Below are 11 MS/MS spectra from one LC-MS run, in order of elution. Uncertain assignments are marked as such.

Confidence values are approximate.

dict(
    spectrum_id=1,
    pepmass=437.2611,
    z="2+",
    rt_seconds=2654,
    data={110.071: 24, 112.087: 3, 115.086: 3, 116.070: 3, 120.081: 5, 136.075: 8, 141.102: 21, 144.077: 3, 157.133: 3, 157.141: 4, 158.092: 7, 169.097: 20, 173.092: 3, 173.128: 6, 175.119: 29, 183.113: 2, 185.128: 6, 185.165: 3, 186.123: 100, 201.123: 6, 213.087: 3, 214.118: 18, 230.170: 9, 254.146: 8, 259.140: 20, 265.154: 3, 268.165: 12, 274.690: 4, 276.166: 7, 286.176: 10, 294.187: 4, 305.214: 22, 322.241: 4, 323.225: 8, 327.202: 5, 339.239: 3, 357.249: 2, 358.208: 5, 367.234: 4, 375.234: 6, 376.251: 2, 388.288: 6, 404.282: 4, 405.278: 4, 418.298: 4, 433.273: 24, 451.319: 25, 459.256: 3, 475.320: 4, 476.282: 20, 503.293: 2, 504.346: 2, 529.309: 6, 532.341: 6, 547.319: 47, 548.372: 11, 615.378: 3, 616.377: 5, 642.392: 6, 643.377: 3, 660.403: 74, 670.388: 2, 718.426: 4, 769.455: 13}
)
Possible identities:
* NVLATVTR 0.99
Chemical formula: C37H68N12O12 | Residues whose order the peaks leave open: N1-V2
Fragment assignments: imm(R-17) = 112.09, internal LA-28 = 157.13, y1-17 = 158.09, internal AT = 173.09, internal TV-28 = 173.13, y1 = 175.12, internal TV-18 = 183.11, internal LA = 185.13, a2 = 186.12, internal TV = 201.12, b2 = 214.12, y2-17 = 259.14, internal LAT-18 = 268.17, y2 = 276.17, internal LAT = 286.18, b3 = 327.20, y3-17 = 358.21, y3 = 375.23, y4-17 = 459.26, y4 = 476.28, y5-18 = 529.31, y5 = 547.32, y6-18 = 642.39, y6-17 = 643.38, y6 = 660.40

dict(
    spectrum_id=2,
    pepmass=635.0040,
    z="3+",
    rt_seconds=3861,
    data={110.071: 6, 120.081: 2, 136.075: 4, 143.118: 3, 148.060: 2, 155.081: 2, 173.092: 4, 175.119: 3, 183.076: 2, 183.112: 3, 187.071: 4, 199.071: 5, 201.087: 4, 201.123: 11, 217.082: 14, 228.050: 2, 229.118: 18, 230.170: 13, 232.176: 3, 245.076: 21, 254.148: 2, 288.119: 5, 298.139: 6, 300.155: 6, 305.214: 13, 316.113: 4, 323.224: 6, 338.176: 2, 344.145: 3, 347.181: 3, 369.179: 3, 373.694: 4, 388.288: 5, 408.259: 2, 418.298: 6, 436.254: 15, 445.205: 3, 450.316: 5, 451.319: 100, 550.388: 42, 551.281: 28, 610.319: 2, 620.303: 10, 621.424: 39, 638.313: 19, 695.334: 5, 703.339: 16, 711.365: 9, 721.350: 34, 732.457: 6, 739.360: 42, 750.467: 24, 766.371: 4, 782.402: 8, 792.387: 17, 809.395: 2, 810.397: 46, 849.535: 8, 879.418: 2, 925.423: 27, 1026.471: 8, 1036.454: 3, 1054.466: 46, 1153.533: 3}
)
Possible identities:
* (tmtpro)-MDSTAN(deam)EVEAVK(tmtpro) 0.99
Chemical formula: C68[13C]14H137N15[15N]4O29S | Residues whose order the peaks leave open: none
Fragment assignments: internal TA-18 = 155.08, internal TA = 173.09, internal EA-18 = 183.08, internal AN(deam) = 187.07, internal EA = 201.09, internal EV-28 = 201.12, internal N(deam)E-28 = 217.08, internal EV = 229.12, internal N(deam)E = 245.08, internal TAN(deam) = 288.12, internal VEA = 300.16, cleaved tag = 305.21, internal AN(deam)E = 316.11, internal N(deam)EV = 344.15, a1 = 408.26, b1 = 436.25, y1 = 451.32, y2 = 550.39, b2 = 551.28, a3 = 610.32, b3-18 = 620.30, y3 = 621.42, b3 = 638.31, a4 = 711.37, b4-18 = 721.35, y4-18 = 732.46, b4 = 739.36, y4 = 750.47, a5 = 782.40, b5-18 = 792.39, b5 = 810.40, y5 = 849.54, b6 = 925.42, a7 = 1026.47, b7-18 = 1036.45, b7 = 1054.47, b8 = 1153.53

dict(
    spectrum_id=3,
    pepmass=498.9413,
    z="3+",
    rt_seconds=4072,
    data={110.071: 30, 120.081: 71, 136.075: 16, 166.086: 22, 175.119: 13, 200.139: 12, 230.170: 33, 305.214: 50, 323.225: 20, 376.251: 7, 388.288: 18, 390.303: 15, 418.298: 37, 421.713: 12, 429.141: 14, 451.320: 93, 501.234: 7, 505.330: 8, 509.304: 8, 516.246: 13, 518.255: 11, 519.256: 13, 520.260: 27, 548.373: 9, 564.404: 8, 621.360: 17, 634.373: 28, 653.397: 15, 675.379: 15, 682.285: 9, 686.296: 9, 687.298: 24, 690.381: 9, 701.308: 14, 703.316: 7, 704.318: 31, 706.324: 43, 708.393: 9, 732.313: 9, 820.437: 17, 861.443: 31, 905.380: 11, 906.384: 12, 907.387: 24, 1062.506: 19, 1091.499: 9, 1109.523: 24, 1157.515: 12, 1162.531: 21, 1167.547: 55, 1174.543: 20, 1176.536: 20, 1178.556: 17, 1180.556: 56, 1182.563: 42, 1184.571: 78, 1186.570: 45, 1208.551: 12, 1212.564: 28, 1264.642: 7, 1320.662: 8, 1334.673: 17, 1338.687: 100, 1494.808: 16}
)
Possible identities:
* (tmtpro)-LTDADAMK(tmtpro) with a sodium ion in place of a proton (+21.982 Da) (unlocalised) 0.40
Fragment assignments: cleaved tag = 305.21, a1 = 390.30, b1 = 418.30, y1 = 451.32, b3 = 634.37, y3 = 653.40, y5 = 861.44, prec = 1494.81

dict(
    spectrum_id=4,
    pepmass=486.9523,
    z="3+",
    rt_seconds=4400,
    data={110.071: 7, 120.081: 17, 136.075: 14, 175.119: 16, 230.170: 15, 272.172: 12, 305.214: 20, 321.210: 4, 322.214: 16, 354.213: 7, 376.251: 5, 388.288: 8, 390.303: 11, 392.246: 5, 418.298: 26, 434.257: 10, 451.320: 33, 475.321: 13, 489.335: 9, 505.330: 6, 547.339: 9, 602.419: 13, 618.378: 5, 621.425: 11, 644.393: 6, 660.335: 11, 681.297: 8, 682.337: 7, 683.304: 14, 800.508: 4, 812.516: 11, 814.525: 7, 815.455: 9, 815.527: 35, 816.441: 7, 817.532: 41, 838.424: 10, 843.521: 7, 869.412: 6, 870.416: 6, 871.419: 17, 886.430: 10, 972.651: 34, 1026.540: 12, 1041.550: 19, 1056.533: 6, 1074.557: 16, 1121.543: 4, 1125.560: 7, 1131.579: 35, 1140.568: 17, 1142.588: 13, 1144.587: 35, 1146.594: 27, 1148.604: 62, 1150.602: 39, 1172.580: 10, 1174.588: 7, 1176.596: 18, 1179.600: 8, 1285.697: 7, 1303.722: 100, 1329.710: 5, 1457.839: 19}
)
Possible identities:
* (tmtpro)-LPEGDLGK(tmtpro) plus a sodium ion in place of a proton (+21.982 Da), site not determined 0.35
Fragment assignments: cleaved tag = 305.21, a1 = 390.30, b1 = 418.30, y1 = 451.32, y3 = 621.43, b3 = 644.39, y5 = 815.46, b5 = 838.42, y7 = 1041.55

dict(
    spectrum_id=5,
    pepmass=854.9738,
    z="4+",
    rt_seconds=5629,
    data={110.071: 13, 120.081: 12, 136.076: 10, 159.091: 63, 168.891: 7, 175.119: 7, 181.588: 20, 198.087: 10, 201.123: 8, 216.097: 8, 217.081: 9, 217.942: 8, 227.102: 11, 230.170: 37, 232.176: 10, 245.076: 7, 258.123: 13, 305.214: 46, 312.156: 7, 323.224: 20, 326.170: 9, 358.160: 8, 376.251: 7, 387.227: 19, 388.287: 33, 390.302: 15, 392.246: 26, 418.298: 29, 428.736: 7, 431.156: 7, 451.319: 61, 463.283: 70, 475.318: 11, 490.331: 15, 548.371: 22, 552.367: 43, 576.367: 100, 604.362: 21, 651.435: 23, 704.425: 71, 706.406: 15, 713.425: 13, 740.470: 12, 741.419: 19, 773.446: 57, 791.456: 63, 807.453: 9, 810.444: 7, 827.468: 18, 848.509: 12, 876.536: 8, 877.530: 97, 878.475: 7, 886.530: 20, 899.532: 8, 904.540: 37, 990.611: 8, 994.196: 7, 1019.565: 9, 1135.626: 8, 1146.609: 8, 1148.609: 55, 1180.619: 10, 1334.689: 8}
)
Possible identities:
* (tmtpro)-SALQSIN(deam)EWASQTTDGK(tmtpro)LPEVTK(tmtpro) 0.98
Chemical formula: C132[13C]21H249N31[15N]6O49 | Residues whose order the peaks leave open: A10-T13, T14-D15, G16-K17, P19-E20
Fragment assignments: imm(W) = 159.09, internal QS-18 = 198.09, internal SI = 201.12, internal QS = 216.10, internal TD = 217.08, internal PE = 227.10, internal N(deam)E = 245.08, internal WA = 258.12, cleaved tag = 305.21, internal PEV = 326.17, internal IN(deam)E = 358.16, b1 = 392.25, internal N(deam)EW = 431.16, y1 = 451.32, b2 = 463.28, internal GK(tmtpro) = 490.33, a3 = 548.37, y2 = 552.37, b3 = 576.37, y3 = 651.44, b4 = 704.43, internal TDGK(tmtpro) = 706.41, y8^2 = 740.47, b5-18 = 773.45, b5 = 791.46, y10^2 = 848.51, y5 = 877.53, b6-18 = 886.53, b6 = 904.54, y6 = 990.61, b7 = 1019.57, b8 = 1148.61, b9 = 1334.69

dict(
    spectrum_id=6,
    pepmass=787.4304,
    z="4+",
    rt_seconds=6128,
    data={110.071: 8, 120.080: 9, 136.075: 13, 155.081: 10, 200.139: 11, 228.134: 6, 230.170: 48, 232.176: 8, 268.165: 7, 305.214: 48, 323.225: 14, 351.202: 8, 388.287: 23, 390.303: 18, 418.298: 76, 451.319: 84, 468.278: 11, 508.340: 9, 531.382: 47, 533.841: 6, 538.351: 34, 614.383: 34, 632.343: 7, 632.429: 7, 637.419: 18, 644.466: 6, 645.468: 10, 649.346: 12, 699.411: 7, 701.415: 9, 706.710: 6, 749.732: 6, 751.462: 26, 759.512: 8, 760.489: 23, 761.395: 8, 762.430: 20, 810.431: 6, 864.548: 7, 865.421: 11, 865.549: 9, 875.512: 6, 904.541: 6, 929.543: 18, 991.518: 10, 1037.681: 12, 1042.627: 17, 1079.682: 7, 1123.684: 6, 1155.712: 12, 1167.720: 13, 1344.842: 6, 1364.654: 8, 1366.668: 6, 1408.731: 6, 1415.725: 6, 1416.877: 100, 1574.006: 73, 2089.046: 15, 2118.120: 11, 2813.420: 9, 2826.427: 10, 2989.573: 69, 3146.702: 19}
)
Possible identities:
* (tmtpro)-SK(tmtpro)ELTTEIDNNIEQISSYK(tmtpro) with a sodium ion in place of a proton (+21.982 Da) (unlocalised) 0.40
Fragment assignments: imm(Y) = 136.08, cleaved tag = 305.21, y1 = 451.32, b4^2 = 533.84, y2 = 614.38, b7^2 = 699.41, y3 = 701.42, y10^2 = 761.40, b5 = 1167.72, b13 = 2118.12, prec = 3146.70

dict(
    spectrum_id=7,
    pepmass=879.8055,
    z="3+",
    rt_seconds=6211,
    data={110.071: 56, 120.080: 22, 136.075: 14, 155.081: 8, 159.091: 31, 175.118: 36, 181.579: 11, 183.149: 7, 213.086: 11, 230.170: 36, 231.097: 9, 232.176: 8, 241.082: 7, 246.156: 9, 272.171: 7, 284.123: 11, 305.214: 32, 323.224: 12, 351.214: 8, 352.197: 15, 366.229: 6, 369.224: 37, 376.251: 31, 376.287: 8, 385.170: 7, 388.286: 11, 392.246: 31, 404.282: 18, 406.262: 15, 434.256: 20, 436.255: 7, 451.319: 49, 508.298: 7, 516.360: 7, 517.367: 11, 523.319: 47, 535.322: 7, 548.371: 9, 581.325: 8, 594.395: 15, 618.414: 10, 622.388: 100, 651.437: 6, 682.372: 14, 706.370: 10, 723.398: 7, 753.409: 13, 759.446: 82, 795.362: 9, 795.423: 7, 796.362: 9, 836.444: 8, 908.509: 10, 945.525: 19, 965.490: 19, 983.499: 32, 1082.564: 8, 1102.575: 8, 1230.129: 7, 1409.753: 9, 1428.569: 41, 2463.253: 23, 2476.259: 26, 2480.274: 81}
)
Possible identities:
* (tmtpro)-EFTATEVQSETALLTWRPPR with an M+1 precursor 0.90
Chemical formula: C112[13C]7H187N29[15N]2O36 | Residues whose order the peaks leave open: T5-E6, Q8-R17
Fragment assignments: imm(F) = 120.08, imm(W) = 159.09, y1 = 175.12, y2 = 272.17, cleaved tag = 305.21, y3-18 = 351.21, y3-17 = 352.20, y3 = 369.22, a1 = 406.26, b1 = 434.26, y4-17 = 508.30, b2 = 581.33, b3 = 682.37, b4 = 753.41, y6-17 = 795.42, b5-18 = 836.44, y7-17 = 908.51, b6-18 = 965.49, b6 = 983.50, b7 = 1082.56, y12-17 = 1409.75

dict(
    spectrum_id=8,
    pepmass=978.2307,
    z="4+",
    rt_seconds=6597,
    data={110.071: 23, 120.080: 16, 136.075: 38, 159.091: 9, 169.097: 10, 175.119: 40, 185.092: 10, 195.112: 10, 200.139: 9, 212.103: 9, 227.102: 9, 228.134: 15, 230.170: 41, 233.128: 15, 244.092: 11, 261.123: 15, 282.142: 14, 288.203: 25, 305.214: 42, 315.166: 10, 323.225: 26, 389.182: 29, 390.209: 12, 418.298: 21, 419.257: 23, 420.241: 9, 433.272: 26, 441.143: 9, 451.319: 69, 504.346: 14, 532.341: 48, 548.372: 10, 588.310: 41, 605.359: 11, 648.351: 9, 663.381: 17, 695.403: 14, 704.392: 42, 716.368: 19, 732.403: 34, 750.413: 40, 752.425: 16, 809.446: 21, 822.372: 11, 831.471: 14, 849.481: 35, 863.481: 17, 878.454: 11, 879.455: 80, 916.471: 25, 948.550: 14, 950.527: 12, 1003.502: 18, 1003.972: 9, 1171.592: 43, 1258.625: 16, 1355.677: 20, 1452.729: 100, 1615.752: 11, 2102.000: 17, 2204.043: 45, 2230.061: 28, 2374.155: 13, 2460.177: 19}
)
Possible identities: no reliable match

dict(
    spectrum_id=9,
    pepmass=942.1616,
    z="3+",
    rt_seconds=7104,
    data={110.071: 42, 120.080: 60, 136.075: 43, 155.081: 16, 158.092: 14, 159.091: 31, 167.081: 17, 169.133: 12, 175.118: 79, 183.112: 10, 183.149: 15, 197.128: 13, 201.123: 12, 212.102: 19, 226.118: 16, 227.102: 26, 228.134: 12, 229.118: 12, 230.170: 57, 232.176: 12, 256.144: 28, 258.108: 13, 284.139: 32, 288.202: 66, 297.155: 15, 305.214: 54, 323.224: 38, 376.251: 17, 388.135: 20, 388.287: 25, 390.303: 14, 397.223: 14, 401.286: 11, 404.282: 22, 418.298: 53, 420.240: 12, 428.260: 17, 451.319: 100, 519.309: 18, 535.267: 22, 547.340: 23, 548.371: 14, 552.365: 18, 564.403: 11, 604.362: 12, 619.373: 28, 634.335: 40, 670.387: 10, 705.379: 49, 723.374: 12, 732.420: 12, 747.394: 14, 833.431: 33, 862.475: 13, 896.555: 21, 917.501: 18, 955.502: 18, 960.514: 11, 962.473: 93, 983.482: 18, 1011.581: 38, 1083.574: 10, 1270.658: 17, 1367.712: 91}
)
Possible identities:
* (tmtpro)-DDVAQEPWLVPGSN(deam)DLLLEVGPR 0.98
Chemical formula: C120[13C]7H199N29[15N]2O41 | Residues whose order the peaks leave open: P7-V10, G12-N14, L18-E19, V20-P22
Fragment assignments: y1-17 = 158.09, imm(W) = 159.09, y1 = 175.12, cleaved tag = 305.21, internal PWL = 397.22, b1 = 420.24, y4 = 428.26, b2 = 535.27, b3 = 634.34, y6 = 670.39, b4 = 705.38, b5 = 833.43, y8 = 896.56, b6 = 962.47, y9 = 1011.58, y12 = 1270.66, y13 = 1367.71

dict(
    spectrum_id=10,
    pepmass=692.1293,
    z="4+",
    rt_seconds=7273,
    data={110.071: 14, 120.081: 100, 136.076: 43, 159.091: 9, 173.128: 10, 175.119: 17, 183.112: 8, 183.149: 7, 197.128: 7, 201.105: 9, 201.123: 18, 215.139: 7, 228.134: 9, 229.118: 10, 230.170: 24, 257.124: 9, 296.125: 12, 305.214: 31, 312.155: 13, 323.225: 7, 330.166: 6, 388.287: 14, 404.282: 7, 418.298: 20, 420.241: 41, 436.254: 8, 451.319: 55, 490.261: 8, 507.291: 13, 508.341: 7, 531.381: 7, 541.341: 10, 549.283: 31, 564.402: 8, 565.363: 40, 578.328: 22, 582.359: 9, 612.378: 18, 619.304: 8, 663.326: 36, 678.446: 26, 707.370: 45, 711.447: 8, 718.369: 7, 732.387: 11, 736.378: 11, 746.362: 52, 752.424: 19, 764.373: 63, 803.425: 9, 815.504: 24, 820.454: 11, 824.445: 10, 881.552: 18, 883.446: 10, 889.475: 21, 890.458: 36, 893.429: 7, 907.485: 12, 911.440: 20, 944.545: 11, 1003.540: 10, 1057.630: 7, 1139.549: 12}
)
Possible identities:
* (tmtpro)-N(deam)ENTFLDLTVQQIEHLNK(tmtpro) 0.99
Chemical formula: C110[13C]14H199N27[15N]4O39 | Residues whose order the peaks leave open: L6-D7, L8-Q12
Fragment assignments: imm(H) = 110.07, imm(F) = 120.08, internal TV-28 = 173.13, internal TV-18 = 183.11, internal LT-18 = 197.13, internal TV = 201.12, internal LT = 215.14, internal VQ = 228.13, internal LD = 229.12, internal QQ = 257.12, cleaved tag = 305.21, internal DLT-18 = 312.16, internal DLT = 330.17, b1 = 420.24, y1 = 451.32, b2 = 549.28, y2 = 565.36, b3 = 663.33, y3 = 678.45, a4 = 736.38, b4-18 = 746.36, b4 = 764.37, y4 = 815.50, a5 = 883.45, b5-18 = 893.43, b5 = 911.44, y5 = 944.55, y6 = 1057.63, b7 = 1139.55

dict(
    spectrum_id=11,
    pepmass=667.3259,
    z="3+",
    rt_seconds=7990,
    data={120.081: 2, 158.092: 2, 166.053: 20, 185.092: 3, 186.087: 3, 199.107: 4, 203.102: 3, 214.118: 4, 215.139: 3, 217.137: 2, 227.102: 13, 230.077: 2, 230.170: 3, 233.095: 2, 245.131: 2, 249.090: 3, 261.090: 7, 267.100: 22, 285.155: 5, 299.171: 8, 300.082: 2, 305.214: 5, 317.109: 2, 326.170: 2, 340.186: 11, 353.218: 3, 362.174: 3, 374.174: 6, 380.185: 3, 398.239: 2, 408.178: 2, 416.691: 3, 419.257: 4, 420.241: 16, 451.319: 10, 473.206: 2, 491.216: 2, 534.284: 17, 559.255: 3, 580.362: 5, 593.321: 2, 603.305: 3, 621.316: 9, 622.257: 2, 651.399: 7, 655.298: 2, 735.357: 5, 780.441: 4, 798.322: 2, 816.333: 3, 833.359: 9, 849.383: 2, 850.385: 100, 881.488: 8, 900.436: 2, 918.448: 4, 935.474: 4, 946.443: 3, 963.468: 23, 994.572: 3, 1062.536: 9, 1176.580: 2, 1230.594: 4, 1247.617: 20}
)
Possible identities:
* (tmtpro)-NN(deam)SNDIVNAIMELTM(ox) 0.65
* (tmtpro)-N(deam)NSNDIVNAIMELTM(ox) 0.30
Fragment assignments, taking the likeliest candidate: internal NA-28 = 158.09, y1 = 166.05, internal NA = 186.09, y2-64 = 203.10, internal VN = 214.12, internal LT = 215.14, internal IM-28 = 217.14, internal ND = 230.08, internal ME-28 = 233.10, internal IM = 245.13, y2-18 = 249.09, internal ME = 261.09, y2 = 267.10, internal VNA = 285.16, internal NAI = 299.17, cleaved tag = 305.21, internal N(deam)SN = 317.11, y3-18 = 362.17, internal IME = 374.17, y3 = 380.19, internal IVNA = 398.24, b1 = 419.26, y4-18 = 491.22, b2 = 534.28, a3 = 593.32, b3-18 = 603.31, b3 = 621.32, y5-18 = 622.26, b4 = 735.36, b5-17 = 833.36, b5 = 850.39, a6 = 935.47, b6-17 = 946.44, b6 = 963.47, b7 = 1062.54, b8 = 1176.58, b9-17 = 1230.59, b9 = 1247.62

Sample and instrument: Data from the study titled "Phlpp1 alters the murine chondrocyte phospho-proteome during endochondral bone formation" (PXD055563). Source organism: Mus musculus. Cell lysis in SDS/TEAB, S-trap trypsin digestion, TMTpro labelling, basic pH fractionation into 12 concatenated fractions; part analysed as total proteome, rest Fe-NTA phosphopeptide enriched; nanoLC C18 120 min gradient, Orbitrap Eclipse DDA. Conditions of this sample: material: chondrocytes; extract: total protein (unenriched); fraction: 03. Peptides were produced with trypsin as the protease.